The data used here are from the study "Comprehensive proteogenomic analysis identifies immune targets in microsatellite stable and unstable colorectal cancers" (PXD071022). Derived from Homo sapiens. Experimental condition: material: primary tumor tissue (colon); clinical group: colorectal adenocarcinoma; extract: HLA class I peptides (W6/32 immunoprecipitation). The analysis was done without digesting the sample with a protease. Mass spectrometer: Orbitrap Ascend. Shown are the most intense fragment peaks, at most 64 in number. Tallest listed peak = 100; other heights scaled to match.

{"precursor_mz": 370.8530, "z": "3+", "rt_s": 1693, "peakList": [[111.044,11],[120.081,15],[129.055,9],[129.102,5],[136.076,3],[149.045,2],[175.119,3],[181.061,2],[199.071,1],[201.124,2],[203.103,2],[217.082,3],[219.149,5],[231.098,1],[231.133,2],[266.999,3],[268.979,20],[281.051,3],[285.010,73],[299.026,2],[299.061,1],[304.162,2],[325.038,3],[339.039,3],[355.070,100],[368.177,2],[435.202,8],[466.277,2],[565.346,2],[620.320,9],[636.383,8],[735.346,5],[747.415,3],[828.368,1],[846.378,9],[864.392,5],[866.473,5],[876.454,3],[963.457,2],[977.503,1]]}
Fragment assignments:
y5: 636.383
y7: 866.473
imm. Y: 136.076
y6-H2O: 747.415
a2: 217.082
y4: 565.346
y3: 466.277
y8-H2O: 977.503
Plausible peptides:
1. DETEAVKRY (0.90)
Modifications: none | Monoisotopic mass: 1109.5353 Da | Matched intensity: 8% | Bonds covered: 4 of 8 | Protein: Serrate RNA effector molecule homolog (SRRT, Q9BXP5) | Location: 164-172 | Protein's organism: Homo sapiens